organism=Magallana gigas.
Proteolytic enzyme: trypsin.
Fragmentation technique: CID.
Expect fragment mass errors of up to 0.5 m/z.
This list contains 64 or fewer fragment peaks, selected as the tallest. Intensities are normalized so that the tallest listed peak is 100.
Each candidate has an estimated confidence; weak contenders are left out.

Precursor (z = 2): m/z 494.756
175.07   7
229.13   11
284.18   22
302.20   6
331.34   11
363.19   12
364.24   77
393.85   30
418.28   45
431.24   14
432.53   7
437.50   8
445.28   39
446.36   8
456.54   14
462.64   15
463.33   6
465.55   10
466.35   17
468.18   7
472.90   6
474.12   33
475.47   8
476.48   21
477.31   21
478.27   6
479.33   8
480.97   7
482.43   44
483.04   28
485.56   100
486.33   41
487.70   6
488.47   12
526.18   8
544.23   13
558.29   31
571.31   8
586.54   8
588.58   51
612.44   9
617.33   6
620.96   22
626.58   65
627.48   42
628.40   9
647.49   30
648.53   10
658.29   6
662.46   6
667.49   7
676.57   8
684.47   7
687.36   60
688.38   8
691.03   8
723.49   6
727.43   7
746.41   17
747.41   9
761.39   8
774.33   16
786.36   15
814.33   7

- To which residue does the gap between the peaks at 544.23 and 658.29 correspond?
  The step is 114.06; asparagine (N) has residue mass 114.04 and matches it.

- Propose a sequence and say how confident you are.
  * DSVEINGVR (very high)

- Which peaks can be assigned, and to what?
  m/z 331.34: y3
m/z 445.28: y4
m/z 558.29: y5
m/z 687.36: y6
m/z 786.36: y7
m/z 393.85: y7(2+)
m/z 437.50: y8(2+)
m/z 302.20: b3
m/z 431.24: b4
m/z 544.23: b5
m/z 658.29: b6
m/z 814.33: b8
m/z 284.18: b3-18
m/z 526.18: b5-18
m/z 485.56: p-18(2+)
m/z 446.36: y4+i
m/z 688.38: y6+i

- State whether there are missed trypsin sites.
  No site was missed.

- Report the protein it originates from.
  Uncharacterized protein (A0A8W8JU11), residues 86 to 94.

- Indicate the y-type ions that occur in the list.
  y3, y4, y5, y6, y7 and y8.

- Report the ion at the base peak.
  Ion p-18(2+) is the peak at m/z 485.56: the whole peptide after loss of water.